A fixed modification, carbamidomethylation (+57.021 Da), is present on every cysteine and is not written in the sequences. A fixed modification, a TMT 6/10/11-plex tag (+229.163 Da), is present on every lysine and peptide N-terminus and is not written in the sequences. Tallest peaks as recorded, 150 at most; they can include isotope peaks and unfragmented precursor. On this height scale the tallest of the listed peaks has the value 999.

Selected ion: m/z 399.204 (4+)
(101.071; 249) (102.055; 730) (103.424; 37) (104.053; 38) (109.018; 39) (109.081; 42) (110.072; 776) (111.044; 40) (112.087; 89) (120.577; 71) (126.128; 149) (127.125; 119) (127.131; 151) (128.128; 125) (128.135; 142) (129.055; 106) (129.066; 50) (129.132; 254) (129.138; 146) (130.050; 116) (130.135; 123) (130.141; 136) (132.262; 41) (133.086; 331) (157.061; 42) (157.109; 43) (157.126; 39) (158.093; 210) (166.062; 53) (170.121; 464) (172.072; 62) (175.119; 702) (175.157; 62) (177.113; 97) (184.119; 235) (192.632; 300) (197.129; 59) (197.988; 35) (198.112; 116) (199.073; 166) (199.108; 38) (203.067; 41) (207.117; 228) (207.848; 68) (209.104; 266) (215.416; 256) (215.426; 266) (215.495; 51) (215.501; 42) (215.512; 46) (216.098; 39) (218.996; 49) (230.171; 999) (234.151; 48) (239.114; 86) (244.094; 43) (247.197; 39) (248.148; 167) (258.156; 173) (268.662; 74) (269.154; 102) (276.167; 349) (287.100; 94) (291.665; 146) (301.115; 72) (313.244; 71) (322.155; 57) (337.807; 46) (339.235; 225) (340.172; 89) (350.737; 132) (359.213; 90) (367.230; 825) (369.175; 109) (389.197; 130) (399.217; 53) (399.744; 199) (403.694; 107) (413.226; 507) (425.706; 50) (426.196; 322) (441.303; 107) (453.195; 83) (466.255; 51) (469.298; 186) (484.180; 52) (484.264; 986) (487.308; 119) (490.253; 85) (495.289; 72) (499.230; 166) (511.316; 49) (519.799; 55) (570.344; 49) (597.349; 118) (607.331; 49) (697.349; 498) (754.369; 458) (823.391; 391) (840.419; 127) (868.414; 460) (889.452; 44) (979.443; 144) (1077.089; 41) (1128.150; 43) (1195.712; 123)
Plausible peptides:
1. HQSDGNEIAHTR [99%]
Calculated mass: 1592.7858 Da
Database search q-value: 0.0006
Protein match: Signal-induced proliferation-associated 1-like protein 1 (SIPA1L1, O43166)
Protein positions: 1506-1517
Species: Homo sapiens
Precursor neutral mass: 1592.787 Da
Order not shown by the fragments: none
Peak labels:
101.071	imm(Q)
102.055	imm(E)
110.072	imm(H)
112.087	imm(R-NH3)
126.128	reporter ion
127.125	reporter ion
127.131	reporter ion
128.128	reporter ion
128.135	reporter ion
129.132	reporter ion
129.138	reporter ion
130.135	reporter ion
130.141	reporter ion
157.109	y1-H2O
158.093	y1-NH3
172.072	internal GN
175.119	y1
184.119	b1²⁺
198.112	y3-H2O²⁺
203.067	internal SD
207.117	y3²⁺
209.104	internal AH
216.098	internal QS
230.171	cleaved tag
239.114	internal HT
244.094	internal NE
248.148	b2²⁺
258.156	y2-H2O
276.167	y2
287.100	internal DGN
291.665	b3²⁺
301.115	internal GNE
339.235	a1
340.172	b4-H2O²⁺
367.230	b1
369.175	b5-NH3²⁺
413.226	y3
425.706	b6-H2O²⁺
426.196	b6-NH3²⁺
466.255	y4-H2O
484.264	y4
495.289	b2
499.230	b7²⁺
597.349	y5
697.349	b4
754.369	b5
840.419	a6
868.414	b6
979.443	b7-H2O

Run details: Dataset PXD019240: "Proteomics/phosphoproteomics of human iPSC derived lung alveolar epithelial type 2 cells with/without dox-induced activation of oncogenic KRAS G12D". Organism of origin: Homo sapiens. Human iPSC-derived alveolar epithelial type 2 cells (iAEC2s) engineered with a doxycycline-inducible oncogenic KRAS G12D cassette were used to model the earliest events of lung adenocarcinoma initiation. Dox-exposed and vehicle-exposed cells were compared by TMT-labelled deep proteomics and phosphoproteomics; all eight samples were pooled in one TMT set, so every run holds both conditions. Sample conditions: strain: iPSC line with NKX2-1 GFP and SFTPC tdTomato reporters; material: iPSC-derived alveolar epithelial type 2 cells; genotype: doxycycline-inducible KRAS G12D in AAVS1; extract: whole proteome; tmt mix: doxycycline vs vehicle. The digest was prepared with trypsin. The instrument in this experiment was Q Exactive HF-X. Fragment m/z values are singly charged equivalents where a charge could be assigned, and as recorded otherwise.